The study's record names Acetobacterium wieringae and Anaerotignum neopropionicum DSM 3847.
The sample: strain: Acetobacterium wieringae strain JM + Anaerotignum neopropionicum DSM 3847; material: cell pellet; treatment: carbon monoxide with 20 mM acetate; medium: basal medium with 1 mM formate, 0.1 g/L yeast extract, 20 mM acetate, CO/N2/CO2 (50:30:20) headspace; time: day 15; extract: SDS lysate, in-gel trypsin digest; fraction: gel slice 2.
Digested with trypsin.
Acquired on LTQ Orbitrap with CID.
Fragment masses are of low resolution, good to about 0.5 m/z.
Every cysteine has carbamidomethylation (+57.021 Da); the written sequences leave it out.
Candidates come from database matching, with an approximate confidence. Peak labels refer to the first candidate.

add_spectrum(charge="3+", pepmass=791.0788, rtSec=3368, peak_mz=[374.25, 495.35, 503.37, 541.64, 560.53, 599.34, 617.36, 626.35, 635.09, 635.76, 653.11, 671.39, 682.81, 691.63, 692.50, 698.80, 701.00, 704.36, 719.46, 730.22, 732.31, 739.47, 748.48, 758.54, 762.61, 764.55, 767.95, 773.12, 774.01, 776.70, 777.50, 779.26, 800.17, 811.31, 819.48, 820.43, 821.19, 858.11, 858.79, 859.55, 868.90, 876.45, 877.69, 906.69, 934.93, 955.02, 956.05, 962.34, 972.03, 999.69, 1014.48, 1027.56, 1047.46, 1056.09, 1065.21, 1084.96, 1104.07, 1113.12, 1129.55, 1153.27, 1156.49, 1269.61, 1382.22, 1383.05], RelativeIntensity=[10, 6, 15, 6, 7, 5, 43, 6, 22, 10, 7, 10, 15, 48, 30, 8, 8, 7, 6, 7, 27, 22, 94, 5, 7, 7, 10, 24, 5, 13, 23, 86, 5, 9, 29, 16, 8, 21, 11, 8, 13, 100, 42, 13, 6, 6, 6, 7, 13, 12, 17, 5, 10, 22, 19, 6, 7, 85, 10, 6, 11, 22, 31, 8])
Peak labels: 374.25: y3, 495.35: y10(2+), 503.37: y4, 560.53: y5, 617.36: y6, 626.35: b11-H2O(2+), 635.76: b11(2+), 671.39: b6, 682.81: b12-H2O(2+), 691.63: b12(2+), 732.31: y7, 739.47: b13-H2O(2+), 748.48: b13(2+), 767.95: b14-H2O(2+), 819.48: y8, 868.90: b16-H2O(2+), 876.45: y9, 906.69: b17(2+), 934.93: b18(2+), 999.69: b19(2+), 1014.48: y19(2+), 1027.56: b9, 1047.46: b20-H2O(2+), 1065.21: y20(2+), 1104.07: b21-H2O(2+), 1113.12: b21(2+), 1129.55: y21(2+), 1156.49: b10, 1269.61: b11
Sequence: IETPVMENLELLLGSDGGENLK
Probability correct: 99%
Mods: none | Formula: C102H171N25O37S | Monoisotopic mass: 2370.1988 Da | Precursor mass error: +6.6 ppm | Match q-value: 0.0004 | Measured neutral mass: 2370.215 Da | Residues the ladder does not order: P4-M6, E7-L9, N20-L21